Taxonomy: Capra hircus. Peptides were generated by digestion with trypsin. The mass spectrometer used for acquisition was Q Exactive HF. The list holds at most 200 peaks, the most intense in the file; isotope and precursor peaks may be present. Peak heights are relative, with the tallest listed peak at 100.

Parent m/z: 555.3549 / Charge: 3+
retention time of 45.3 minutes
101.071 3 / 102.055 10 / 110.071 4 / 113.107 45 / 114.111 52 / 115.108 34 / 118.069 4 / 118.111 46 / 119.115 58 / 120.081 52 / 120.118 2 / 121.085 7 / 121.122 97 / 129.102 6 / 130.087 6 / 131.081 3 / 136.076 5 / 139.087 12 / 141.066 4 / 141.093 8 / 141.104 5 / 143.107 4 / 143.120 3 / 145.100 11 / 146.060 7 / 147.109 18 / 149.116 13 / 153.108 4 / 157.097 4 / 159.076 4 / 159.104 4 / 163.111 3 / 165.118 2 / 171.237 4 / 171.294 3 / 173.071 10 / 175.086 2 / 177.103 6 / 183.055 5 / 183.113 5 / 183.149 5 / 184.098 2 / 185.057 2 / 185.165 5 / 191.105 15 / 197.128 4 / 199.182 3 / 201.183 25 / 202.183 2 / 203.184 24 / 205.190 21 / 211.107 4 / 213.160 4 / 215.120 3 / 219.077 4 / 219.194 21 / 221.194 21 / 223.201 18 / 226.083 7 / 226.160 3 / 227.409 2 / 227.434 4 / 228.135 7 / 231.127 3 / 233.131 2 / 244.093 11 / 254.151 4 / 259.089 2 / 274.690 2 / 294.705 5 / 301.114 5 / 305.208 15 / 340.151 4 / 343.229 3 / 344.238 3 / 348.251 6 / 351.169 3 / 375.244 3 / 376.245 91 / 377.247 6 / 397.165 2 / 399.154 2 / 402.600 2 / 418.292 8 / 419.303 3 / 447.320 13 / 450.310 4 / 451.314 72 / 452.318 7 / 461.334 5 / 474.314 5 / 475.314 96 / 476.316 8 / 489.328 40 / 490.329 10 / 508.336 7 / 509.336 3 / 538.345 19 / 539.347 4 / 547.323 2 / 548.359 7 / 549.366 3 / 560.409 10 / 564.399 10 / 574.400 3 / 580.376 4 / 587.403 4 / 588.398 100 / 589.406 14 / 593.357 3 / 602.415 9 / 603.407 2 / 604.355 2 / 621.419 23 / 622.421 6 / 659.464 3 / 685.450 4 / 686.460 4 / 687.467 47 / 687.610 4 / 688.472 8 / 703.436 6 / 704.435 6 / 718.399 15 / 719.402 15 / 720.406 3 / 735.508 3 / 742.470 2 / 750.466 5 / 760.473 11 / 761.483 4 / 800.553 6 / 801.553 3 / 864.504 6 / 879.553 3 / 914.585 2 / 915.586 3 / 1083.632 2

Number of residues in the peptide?
Number of residues: 10.

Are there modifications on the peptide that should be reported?
Yes, list an iTRAQ 8-plex tag on the N-terminus and an iTRAQ 8-plex tag on K10.

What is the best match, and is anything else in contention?
(+304.21)-AVIVLNEGIK(+304.21)
Confidence in the match: confident, 99%

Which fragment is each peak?
588.398 [b3], 121.122 [tag reporter], 475.314 [b2], 376.245 [b1], 451.314 [y1], 119.115 [tag reporter], 114.111 [tag reporter], 687.467 [b4], 118.111 [tag reporter], 113.107 [tag reporter], 115.108 [tag reporter], 621.419 [y3], 305.208 [whole tag], 589.406 [b3 13C], 447.320 [a2], 244.093 [int NE], 102.055 [imm(E)], 564.399 [y2], 560.409 [a3], 688.472 [b4 13C], 476.316 [b2 13C], 228.135 [int LN], 226.083 [int NE-18], 452.318 [y1 13C], 800.553 [b5], 348.251 [a1], 864.504 [y5], 622.421 [y3 13C], 377.247 [b1 13C], 185.165 [int VI-28], 750.466 [y4], 301.114 [int NEG], 213.160 [int VI], 801.553 [b5 13C], 226.160 [y1(2+)], 603.407 [y3-18], 1083.632 [b8-17], 914.585 [b6], 120.118 [tag reporter]